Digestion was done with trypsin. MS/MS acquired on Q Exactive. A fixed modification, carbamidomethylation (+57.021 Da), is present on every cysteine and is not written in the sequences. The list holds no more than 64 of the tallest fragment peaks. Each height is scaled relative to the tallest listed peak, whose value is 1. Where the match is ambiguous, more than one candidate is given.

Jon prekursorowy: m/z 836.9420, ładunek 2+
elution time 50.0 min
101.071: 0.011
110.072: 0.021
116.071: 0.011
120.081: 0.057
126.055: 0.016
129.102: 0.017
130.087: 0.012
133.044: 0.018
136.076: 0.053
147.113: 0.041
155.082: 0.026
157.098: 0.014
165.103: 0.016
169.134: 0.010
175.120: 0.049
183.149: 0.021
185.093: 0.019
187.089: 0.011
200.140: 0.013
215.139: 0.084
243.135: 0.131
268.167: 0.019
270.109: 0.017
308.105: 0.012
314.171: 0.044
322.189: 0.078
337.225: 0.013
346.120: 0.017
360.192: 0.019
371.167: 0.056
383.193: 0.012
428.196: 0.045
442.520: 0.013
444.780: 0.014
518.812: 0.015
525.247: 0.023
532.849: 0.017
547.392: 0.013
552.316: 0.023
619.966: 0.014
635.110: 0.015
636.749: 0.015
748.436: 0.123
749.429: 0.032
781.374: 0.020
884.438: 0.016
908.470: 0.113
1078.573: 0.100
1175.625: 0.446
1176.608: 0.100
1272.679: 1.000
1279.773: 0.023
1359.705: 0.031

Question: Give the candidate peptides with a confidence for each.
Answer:
- IEASPPGLCPVYITR, probability 99%

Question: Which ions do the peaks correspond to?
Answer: 133.044 (immonium C(cam)); 136.076 (immonium Y); 155.082 (int PG); 157.098 (int SP-CO); 175.120 (y1); 185.093 (int SP); 215.139 (a2); 243.135 (b2); 268.167 (int PGL); 314.171 (b3); 360.192 (int PVY); 383.193 (b4-H2O); 428.196 (int PGLC); 525.247 (int PPGLC); 552.316 (y4); 748.436 (y6); 908.470 (y7); 1078.573 (y9); 1175.625 (y10); 1272.679 (y11); 1359.705 (y12)

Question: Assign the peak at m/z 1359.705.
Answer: The peak at m/z 1359.705 is y12: the last 12 residues (SPPGLCPVYITR), charge 1+.